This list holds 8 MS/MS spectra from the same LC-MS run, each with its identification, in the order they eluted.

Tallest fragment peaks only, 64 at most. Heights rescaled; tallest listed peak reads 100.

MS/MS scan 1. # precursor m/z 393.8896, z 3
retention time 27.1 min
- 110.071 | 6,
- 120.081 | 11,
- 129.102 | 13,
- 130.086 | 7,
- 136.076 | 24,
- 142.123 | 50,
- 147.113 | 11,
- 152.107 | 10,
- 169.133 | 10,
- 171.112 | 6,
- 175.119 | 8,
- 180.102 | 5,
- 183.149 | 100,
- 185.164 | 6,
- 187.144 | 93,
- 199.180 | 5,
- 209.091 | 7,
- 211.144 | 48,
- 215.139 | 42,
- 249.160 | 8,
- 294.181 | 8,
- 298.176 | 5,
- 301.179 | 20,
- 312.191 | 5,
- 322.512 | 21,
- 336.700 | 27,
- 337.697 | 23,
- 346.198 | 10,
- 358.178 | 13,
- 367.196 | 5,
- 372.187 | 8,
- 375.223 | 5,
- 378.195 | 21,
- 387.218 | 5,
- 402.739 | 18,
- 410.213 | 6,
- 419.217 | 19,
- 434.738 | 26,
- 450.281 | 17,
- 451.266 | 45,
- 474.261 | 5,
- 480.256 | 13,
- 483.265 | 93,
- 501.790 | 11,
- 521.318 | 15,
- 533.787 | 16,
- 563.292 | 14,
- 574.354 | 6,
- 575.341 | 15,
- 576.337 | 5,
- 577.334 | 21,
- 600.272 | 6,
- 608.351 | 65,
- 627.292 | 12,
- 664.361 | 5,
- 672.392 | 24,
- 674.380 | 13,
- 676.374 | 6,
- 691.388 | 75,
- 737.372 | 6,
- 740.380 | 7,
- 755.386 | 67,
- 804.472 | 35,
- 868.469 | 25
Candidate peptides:
  ITPLM[Oxidation]SAFRK: 99%
Residues the ladder does not order: F8-R9
Identified fragments: 147.113 y1, 450.281 y3, 521.318 y4, 608.351 y5, 755.386 y6, 378.195 y6(2+), 868.469 y7, 434.738 y7(2+), 483.265 y8(2+), 322.512 y8(3+), 533.787 y9(2+), 215.139 b2, 312.191 b3, 129.102 y1-H2O, 130.086 y1-NH3, 691.388 y6-CH4SO, 737.372 y6-H2O, 346.198 y6-CH4SO(2+), 804.472 y7-CH4SO, 402.739 y7-CH4SO(2+), 451.266 y8-CH4SO(2+), 474.261 y8-H2O(2+), 501.790 y9-CH4SO(2+), 294.181 b3-H2O, 187.144 a2, 183.149 internal PL-CO, 211.144 internal PL, 358.178 internal PLM[Oxidation], 120.081 Imm-F

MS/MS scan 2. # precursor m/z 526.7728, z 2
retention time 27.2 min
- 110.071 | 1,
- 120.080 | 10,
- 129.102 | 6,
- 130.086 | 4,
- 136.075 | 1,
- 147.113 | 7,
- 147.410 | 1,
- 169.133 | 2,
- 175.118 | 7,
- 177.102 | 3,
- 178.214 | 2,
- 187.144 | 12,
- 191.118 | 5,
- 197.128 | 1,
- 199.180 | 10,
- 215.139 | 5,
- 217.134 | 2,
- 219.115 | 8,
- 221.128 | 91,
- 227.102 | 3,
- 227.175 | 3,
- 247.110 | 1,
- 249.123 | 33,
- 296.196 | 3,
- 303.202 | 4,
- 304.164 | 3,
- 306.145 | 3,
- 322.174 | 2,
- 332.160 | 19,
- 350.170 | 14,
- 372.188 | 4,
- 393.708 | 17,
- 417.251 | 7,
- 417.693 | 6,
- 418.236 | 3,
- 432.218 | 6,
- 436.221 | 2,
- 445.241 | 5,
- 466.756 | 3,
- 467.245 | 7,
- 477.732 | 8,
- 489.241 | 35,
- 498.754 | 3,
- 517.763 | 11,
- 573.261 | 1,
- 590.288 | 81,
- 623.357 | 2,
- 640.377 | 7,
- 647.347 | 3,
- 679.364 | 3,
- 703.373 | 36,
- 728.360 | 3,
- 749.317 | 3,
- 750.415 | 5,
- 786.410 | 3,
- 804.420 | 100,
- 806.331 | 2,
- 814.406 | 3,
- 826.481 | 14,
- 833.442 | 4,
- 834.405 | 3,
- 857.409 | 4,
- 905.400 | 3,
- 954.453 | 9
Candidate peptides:
  TFTITGGAER: 99%
Residues the ladder does not order: T1-F2, G7-A8
Identified fragments: 175.118 y1, 304.164 y2, 432.218 y4, 489.241 y5, 590.288 y6, 703.373 y7, 804.420 y8, 249.123 b2, 350.170 b3, 573.261 y6-NH3, 786.410 y8-H2O, 393.708 y8-H2O(2+), 467.245 y9-H2O(2+), 332.160 b3-H2O, 445.241 b4-H2O, 221.128 a2, 322.174 a3, 517.763 precursor-H2O(2+), 187.144 internal TI-CO, 197.128 internal TI-H2O, 215.139 internal TI, 120.080 Imm-F

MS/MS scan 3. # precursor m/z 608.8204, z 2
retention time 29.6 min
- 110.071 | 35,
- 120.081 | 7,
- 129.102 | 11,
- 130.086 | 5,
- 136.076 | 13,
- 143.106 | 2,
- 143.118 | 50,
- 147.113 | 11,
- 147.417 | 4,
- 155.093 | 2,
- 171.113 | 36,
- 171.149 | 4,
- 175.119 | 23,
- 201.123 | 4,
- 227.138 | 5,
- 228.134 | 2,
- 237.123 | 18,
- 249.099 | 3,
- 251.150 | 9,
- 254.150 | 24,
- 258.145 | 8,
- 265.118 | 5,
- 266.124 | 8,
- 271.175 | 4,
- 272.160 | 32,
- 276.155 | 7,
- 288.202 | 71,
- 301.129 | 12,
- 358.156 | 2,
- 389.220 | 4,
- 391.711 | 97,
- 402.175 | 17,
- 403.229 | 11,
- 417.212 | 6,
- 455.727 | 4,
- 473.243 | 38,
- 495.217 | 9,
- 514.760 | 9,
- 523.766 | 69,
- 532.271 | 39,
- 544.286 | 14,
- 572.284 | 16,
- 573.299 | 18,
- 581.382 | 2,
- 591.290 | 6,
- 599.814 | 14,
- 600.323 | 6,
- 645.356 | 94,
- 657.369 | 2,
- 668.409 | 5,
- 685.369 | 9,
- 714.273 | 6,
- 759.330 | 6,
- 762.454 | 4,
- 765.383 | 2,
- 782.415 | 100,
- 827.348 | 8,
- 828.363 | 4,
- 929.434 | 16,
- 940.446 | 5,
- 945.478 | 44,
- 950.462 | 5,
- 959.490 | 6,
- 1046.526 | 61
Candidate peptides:
  AVTYHLEDLR: 99%
Residues the ladder does not order: none
Identified fragments: 175.119 y1, 288.202 y2, 403.229 y3, 532.271 y4, 645.356 y5, 782.415 y6, 391.711 y6(2+), 945.478 y7, 473.243 y7(2+), 1046.526 y8, 523.766 y8(2+), 573.299 y9(2+), 171.113 b2, 272.160 b3, 572.284 b5, 685.369 b6, 929.434 b8, 271.175 y2-NH3, 765.383 y6-NH3, 514.760 y8-H2O(2+), 254.150 b3-H2O, 417.212 b4-H2O, 143.118 a2, 544.286 a5, 657.369 a6, 599.814 precursor-H2O(2+), 201.123 internal VT, 237.123 internal TY-CO, 251.150 internal HL, 265.118 internal TY, 301.129 internal YH, 358.156 internal LED, 402.175 internal TYH, 495.217 internal HLED, 110.071 Imm-H, 136.076 Imm-Y, 600.323 precursor-H2O(2+) 13C
Further peaks fit a co-eluting peptide: HQEMMGLIEK (2+), giving 147.113 y1, 266.124 b2, 276.155 y2, 714.273 b6, 827.348 b7, 940.446 b8, 950.462 y8

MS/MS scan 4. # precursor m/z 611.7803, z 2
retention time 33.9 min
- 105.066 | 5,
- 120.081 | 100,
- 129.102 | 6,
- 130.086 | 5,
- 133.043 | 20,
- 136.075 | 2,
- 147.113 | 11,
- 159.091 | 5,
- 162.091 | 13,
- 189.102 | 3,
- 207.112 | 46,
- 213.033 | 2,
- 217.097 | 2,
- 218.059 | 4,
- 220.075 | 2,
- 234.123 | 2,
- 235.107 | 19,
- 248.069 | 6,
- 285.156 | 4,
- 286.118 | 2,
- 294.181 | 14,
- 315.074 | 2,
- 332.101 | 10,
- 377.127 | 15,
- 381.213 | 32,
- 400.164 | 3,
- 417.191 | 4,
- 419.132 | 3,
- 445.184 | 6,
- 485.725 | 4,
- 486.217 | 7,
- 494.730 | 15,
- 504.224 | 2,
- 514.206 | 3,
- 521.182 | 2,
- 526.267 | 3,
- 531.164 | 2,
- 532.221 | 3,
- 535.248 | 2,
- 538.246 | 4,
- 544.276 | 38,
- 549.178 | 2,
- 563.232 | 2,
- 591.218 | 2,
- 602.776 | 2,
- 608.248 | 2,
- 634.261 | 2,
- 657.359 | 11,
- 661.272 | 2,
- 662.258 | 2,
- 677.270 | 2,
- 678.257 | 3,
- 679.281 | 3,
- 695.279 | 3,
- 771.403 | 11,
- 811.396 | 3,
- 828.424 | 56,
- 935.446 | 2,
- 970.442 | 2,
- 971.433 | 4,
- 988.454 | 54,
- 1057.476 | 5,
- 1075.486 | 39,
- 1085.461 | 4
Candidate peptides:
  FSC[Carbamidomethyl]GNIYSFK: 99%
Residues the ladder does not order: none
Identified fragments: 147.113 y1, 294.181 y2, 381.213 y3, 544.276 y4, 657.359 y5, 771.403 y6, 828.424 y7, 988.454 y8, 494.730 y8(2+), 1075.486 y9, 538.246 y9(2+), 235.107 b2, 679.281 b6, 129.102 y1-H2O, 130.086 y1-NH3, 526.267 y4-H2O, 811.396 y7-NH3, 970.442 y8-H2O, 971.433 y8-NH3, 485.725 y8-H2O(2+), 486.217 y8-NH3(2+), 1057.476 y9-H2O, 217.097 b2-H2O, 377.127 b3-H2O, 549.178 b5-NH3, 661.272 b6-H2O, 662.258 b6-NH3, 207.112 a2, 602.776 precursor-H2O(2+), 218.059 internal C[Carbamidomethyl]G, 220.075 internal SC[Carbamidomethyl]-CO, 248.069 internal SC[Carbamidomethyl], 285.156 internal GNI, 332.101 internal C[Carbamidomethyl]GN, 419.132 internal SC[Carbamidomethyl]GN, 445.184 internal C[Carbamidomethyl]GNI, 120.081 Imm-F, 133.043 Imm-C(cam), 136.075 Imm-Y

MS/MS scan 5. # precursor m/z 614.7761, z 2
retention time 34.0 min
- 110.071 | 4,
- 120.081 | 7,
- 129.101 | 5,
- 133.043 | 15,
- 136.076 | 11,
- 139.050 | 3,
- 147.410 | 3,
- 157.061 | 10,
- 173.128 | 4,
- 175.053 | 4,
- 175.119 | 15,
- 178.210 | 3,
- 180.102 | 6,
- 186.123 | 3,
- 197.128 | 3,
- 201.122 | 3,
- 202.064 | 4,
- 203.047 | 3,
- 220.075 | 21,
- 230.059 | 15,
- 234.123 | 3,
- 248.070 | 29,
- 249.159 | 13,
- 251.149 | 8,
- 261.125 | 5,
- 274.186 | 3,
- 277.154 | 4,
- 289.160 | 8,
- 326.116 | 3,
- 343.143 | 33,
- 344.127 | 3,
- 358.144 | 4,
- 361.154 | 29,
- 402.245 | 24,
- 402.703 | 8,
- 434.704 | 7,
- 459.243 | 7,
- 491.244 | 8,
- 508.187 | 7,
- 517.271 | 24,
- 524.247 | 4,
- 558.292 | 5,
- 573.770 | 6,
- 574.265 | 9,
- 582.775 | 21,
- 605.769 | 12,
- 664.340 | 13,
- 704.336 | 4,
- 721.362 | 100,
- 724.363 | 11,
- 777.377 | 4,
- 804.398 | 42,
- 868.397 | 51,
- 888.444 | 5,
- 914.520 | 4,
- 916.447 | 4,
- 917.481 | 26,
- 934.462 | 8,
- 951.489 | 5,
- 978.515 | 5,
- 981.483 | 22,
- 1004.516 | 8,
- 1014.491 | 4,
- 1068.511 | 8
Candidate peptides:
  C[Carbamidomethyl]SLM[Oxidation]GFDLNR: 99%
Residues the ladder does not order: none
Identified fragments: 175.119 y1, 289.160 y2, 402.245 y3, 517.271 y4, 664.340 y5, 721.362 y6, 868.397 y7, 434.704 y7(2+), 981.483 y8, 491.244 y8(2+), 1068.511 y9, 248.070 b2, 361.154 b3, 508.187 b4, 704.336 y6-NH3, 804.398 y7-CH4SO, 402.703 y7-CH4SO(2+), 917.481 y8-CH4SO, 459.243 y8-CH4SO(2+), 1004.516 y9-CH4SO, 230.059 b2-H2O, 343.143 b3-H2O, 133.043 a1, 220.075 a2, 582.775 precursor-CH4SO(2+), 605.769 precursor-H2O(2+), 173.128 internal SL-CO, 201.122 internal SL, 261.125 internal LM[Oxidation], 120.081 Imm-F

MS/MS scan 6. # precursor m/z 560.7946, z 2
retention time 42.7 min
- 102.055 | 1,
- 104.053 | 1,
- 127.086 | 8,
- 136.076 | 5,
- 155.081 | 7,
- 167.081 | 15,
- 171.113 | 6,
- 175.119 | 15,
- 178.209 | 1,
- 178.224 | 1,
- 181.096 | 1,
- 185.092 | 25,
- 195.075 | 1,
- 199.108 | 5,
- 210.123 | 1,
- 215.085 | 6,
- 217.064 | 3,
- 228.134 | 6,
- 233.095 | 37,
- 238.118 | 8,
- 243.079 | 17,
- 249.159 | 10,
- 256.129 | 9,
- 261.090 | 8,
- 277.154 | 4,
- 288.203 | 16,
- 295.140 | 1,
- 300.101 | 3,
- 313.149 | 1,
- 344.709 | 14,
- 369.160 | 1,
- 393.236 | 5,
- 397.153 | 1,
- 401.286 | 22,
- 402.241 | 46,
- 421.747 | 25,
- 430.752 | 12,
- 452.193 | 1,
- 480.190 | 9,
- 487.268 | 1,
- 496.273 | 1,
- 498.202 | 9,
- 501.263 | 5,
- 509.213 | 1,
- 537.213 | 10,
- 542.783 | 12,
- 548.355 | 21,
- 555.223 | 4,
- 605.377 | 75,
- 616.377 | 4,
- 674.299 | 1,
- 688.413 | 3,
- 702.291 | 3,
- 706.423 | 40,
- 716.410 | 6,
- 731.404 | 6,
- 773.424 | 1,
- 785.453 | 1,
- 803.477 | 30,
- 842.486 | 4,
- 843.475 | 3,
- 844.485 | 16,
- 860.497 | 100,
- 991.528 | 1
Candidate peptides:
  EMGPTGFLLR: 99%
Residues the ladder does not order: none
Identified fragments: 175.119 y1, 288.203 y2, 401.286 y3, 548.355 y4, 605.377 y5, 706.423 y6, 803.477 y7, 402.241 y7(2+), 860.497 y8, 430.752 y8(2+), 496.273 y9(2+), 261.090 b2, 688.413 y6-H2O, 344.709 y6-H2O(2+), 393.236 y7-H2O(2+), 842.486 y8-H2O, 843.475 y8-NH3, 421.747 y8-H2O(2+), 487.268 y9-H2O(2+), 243.079 b2-H2O, 300.101 b3-H2O, 397.153 b4-H2O, 498.202 b5-H2O, 555.223 b6-H2O, 702.291 b7-H2O, 102.055 a1, 233.095 a2, 127.086 internal GP-CO, 155.081 internal GP, 171.113 internal PT-CO, 181.096 internal PT-H2O, 199.108 internal PT, 238.118 internal GPT-H2O, 256.129 internal GPT, 313.149 internal GPTG, 104.053 Imm-M

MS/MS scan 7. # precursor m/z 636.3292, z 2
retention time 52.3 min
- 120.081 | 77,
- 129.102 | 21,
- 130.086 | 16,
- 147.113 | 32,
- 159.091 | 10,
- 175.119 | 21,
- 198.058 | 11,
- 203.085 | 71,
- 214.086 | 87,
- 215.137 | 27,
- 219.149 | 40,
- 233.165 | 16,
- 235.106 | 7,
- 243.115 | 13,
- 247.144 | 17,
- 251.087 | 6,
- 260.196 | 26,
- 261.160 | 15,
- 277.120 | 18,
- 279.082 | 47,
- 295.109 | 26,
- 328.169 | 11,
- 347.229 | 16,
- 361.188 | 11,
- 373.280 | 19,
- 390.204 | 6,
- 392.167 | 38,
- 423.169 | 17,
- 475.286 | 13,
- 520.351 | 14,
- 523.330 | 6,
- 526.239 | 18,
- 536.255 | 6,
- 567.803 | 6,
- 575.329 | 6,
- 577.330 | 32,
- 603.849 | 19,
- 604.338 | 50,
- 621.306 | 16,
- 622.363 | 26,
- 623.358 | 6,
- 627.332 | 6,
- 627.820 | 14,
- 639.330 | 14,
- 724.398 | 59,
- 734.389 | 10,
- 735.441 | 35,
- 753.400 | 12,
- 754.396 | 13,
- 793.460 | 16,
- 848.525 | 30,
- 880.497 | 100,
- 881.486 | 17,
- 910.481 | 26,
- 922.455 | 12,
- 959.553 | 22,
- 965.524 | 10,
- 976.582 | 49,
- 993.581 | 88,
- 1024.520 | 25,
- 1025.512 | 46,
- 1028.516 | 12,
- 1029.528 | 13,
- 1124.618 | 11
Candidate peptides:
  M[Oxidation]MLSC[Carbamidomethyl]LFLLK: 85%
  MM[Oxidation]LSC[Carbamidomethyl]LFLLK: 15%
The doubt is over which residue is modified.
Residues the ladder does not order: C5-L6
Identified fragments under the best match: 147.113 y1, 260.196 y2, 373.280 y3, 520.351 y4, 793.460 y6, 880.497 y7, 993.581 y8, 1124.618 y9, 279.082 b2, 392.167 b3, 129.102 y1-H2O, 130.086 y1-NH3, 328.169 b3-CH4SO, 251.087 a2, 604.338 precursor-CH4SO(2+), 627.332 precursor-H2O(2+), 627.820 precursor-NH3(2+), 120.081 Imm-F, 881.486 y7 13C
Further peaks fit a co-eluting peptide: FM[Oxidation]QLLFQSLK (2+), giving 295.109 b2, 347.229 y3, 423.169 b3, 475.286 y4, 536.255 b4, 622.363 y5, 735.441 y6, 848.525 y7, 976.582 y8

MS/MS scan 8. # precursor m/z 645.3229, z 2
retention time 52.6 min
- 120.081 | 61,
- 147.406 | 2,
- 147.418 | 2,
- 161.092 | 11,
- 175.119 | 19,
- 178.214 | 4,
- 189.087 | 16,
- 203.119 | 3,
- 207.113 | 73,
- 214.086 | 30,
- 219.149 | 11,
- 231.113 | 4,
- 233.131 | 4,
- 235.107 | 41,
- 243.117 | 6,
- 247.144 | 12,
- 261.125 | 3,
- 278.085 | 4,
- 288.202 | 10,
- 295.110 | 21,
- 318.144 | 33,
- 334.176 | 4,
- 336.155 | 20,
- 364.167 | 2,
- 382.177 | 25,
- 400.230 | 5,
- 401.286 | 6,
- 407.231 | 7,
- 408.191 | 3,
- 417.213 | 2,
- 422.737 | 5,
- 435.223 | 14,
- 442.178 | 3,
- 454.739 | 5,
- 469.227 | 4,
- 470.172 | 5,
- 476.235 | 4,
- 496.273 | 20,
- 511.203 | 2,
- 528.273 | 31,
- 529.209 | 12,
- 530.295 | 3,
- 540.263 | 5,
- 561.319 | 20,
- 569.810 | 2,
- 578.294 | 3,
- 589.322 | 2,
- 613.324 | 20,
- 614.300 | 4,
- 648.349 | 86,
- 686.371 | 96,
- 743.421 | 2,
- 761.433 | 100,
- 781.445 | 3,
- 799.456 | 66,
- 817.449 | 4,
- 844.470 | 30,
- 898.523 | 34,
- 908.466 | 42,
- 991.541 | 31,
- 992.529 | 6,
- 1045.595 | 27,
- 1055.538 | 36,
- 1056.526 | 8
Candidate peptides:
  SFFM[Oxidation]LSC[Carbamidomethyl]LIR: 99%
Residues the ladder does not order: S1-F2
Identified fragments: 175.119 y1, 288.202 y2, 401.286 y3, 561.319 y4, 648.349 y5, 761.433 y6, 908.466 y7, 454.739 y7(2+), 1055.538 y8, 528.273 y8(2+), 235.107 b2, 382.177 b3, 529.209 b4, 743.421 y6-H2O, 844.470 y7-CH4SO, 422.737 y7-CH4SO(2+), 991.541 y8-CH4SO, 496.273 y8-CH4SO(2+), 364.167 b3-H2O, 511.203 b4-H2O, 578.294 b5-CH4SO, 207.113 a2, 613.324 precursor-CH4SO(2+), 233.131 internal M[Oxidation]L-CO, 261.125 internal M[Oxidation]L, 295.110 internal FM[Oxidation], 408.191 internal FM[Oxidation]L, 442.178 internal FFM[Oxidation], 120.081 Imm-F, 992.529 y8-CH4SO 13C, 1056.526 y8 13C

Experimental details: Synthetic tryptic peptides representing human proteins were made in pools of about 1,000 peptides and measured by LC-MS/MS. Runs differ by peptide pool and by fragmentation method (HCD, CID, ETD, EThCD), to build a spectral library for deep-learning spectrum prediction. Conditions of this sample: run type: standard; material: synthetic tryptic peptide pool. MS2 spectra: HCD, acquired on Orbitrap Fusion ETD. The sample consists of synthetic peptides.